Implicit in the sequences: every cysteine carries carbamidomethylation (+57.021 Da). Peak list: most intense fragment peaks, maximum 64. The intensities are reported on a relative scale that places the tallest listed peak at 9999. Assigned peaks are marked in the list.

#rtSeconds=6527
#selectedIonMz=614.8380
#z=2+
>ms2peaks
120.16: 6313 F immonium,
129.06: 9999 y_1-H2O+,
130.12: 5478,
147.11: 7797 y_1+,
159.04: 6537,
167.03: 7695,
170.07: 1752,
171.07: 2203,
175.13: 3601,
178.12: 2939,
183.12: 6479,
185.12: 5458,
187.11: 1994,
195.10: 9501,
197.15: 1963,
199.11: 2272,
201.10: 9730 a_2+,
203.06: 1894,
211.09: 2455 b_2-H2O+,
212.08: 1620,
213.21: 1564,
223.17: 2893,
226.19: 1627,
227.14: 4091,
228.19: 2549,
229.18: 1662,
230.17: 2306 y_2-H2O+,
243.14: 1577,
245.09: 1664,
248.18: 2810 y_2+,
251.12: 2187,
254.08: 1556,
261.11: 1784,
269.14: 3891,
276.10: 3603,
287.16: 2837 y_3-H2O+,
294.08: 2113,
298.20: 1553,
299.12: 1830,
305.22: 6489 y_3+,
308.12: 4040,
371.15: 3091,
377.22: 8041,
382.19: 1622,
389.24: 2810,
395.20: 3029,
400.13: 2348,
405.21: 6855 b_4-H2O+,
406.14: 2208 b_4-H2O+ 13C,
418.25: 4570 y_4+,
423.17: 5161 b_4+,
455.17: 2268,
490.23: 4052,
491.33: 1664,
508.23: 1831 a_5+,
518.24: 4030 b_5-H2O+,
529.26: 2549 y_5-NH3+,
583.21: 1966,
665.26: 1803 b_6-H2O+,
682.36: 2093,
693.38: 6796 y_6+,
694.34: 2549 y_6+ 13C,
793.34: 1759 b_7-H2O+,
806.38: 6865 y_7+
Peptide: EVGHIFQLGTK (near certain)
PTMs: none; Formula: C56H89N15O16; Calculated mass: 1227.6612 Da; Cleavages seen: 6 of 10; Measured neutral mass: 1227.661 Da; Residues whose order the peaks leave open: E1-H4, F6-Q7

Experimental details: Sample: Escherichia coli. Sample conditions: material: cells. Proteins were proteolysed with trypsin. MS instrument: Orbitrap Fusion Lumos. Fragment masses are of low resolution, good to about 0.5 m/z.